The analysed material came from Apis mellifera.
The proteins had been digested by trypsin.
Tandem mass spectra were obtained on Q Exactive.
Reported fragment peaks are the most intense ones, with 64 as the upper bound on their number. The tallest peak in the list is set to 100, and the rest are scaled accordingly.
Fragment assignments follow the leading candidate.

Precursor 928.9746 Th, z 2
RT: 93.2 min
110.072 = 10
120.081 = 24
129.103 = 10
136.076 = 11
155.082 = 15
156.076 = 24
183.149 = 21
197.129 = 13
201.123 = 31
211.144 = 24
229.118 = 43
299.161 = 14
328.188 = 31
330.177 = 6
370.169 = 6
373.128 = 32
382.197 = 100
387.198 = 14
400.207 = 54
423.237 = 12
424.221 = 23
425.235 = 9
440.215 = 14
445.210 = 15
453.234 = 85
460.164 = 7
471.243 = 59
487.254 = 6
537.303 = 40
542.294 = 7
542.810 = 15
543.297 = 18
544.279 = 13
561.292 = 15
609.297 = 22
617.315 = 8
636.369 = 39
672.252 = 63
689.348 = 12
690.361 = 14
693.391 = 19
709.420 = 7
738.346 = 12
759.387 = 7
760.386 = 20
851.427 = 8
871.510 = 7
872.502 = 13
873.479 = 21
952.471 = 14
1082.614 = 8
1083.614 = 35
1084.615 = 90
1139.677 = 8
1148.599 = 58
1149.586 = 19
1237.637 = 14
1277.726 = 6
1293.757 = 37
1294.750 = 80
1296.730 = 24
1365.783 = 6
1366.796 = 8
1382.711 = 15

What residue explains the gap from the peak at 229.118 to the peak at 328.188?
With a residue mass of 99.068, valine (V) matches the gap of 99.070.

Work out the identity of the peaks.
immonium F 120.081, y1-18 129.103, immonium Y 136.076, a2 201.123, b2 229.118, b3 328.188, b5-18 544.279, y5 609.297, y6 738.346, y7 851.427, y8 952.471, y10 1148.599, y12 1382.711

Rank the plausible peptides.
DIVFSFPVTIENGQYK (0.99)

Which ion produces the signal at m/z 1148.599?
The peak at m/z 1148.599 is the ion y10, which here means the last 10 residues (PVTIENGQYK), charge 1+.

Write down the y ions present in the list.
y5, y6, y7, y8, y10 and y12.

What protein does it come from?
Malate dehydrogenase (A0A7D5H8A8), residues 282 to 297 (not unique: other genes encoding it, 2).